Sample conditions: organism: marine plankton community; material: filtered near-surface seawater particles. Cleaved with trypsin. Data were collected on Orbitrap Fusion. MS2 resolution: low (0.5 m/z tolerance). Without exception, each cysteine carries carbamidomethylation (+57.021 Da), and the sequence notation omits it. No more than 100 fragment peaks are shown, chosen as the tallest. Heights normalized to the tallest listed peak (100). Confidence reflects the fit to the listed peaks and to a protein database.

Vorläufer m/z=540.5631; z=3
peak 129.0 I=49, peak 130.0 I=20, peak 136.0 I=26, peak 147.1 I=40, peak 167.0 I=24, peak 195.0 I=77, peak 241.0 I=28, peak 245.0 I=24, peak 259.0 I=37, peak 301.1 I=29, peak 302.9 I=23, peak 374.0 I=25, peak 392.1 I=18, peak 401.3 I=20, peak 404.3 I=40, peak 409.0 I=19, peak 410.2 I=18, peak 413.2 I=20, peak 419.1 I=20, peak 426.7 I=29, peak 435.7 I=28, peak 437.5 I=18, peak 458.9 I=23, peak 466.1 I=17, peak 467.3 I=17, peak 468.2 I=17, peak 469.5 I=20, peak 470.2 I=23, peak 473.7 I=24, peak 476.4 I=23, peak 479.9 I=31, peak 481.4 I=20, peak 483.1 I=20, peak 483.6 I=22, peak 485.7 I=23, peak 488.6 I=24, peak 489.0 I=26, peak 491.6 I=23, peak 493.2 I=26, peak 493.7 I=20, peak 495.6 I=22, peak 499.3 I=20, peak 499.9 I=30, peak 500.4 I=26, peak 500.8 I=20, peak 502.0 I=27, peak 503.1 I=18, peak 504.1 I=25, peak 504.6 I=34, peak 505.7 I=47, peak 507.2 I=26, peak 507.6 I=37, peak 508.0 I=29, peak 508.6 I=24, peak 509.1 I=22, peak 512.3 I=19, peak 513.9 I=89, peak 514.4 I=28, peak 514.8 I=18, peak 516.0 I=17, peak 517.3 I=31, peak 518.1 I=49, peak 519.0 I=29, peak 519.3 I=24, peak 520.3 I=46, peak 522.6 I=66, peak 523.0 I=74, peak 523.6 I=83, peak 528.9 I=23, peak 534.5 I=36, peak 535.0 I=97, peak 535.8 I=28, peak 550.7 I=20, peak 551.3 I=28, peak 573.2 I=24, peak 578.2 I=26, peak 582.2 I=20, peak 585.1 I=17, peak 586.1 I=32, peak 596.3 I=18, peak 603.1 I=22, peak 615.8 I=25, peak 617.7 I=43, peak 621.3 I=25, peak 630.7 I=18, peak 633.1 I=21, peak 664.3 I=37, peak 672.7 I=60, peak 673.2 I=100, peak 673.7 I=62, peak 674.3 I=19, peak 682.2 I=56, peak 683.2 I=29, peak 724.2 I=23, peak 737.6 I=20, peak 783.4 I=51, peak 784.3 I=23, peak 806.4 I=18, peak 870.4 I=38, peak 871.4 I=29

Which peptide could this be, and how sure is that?
QM(ox)DETESTYDKEK (99%)

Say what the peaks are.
{"129.0": "y1-H2O", "136.0": "imm. Y", "147.1": "y1", "392.1": "y6 2+", "404.3": "y3", "419.1": "b7 2+", "435.7": "y7 2+", "500.4": "y8 2+", "519.3": "y4", "520.3": "b4", "672.7": "y11 2+ or b11 2+", "682.2": "y5", "683.2": "y5 iso1", "783.4": "y6", "784.3": "y6 iso1", "870.4": "y7"}

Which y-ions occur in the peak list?
y1, y3, y4, y5, y6, y7 and y8.

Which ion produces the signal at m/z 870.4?
Peak at m/z 870.4, assigned y7: the last 7 residues (STYDKEK), charge 1+.

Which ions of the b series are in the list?
b4 and b7.